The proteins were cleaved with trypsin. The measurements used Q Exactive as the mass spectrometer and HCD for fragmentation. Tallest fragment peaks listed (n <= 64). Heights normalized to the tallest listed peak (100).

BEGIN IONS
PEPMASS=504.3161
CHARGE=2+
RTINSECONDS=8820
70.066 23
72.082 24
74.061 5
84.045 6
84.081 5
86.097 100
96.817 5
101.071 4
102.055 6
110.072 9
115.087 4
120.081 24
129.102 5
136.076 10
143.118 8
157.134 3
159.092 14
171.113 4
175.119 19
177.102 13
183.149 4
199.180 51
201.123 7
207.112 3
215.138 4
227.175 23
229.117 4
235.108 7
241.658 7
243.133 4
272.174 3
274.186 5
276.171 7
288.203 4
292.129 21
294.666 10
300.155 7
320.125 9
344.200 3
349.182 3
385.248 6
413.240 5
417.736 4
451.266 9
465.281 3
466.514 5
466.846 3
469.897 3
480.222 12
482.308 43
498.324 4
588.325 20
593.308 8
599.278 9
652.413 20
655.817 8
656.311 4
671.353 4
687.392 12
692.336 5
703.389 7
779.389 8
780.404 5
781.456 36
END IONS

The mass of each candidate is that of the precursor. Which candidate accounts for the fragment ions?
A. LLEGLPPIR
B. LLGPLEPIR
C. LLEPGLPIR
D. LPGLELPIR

Option A: LLEGLPPIR.

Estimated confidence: 99%
Peaks accounted for:
86.10	Imm-L/I
199.18	a2
482.31	y4
781.46	y7
227.18	b2
70.07	Imm-P
652.41	y6
175.12	y1
143.12	internal GL-CO
241.66	y4 2+
300.16	internal LEG
102.06	Imm-E
84.05	Imm-E-H2O
413.24	b4
171.11	internal GL
215.14	internal LE-CO
288.20	y2
243.13	internal LE
465.28	y4-NH3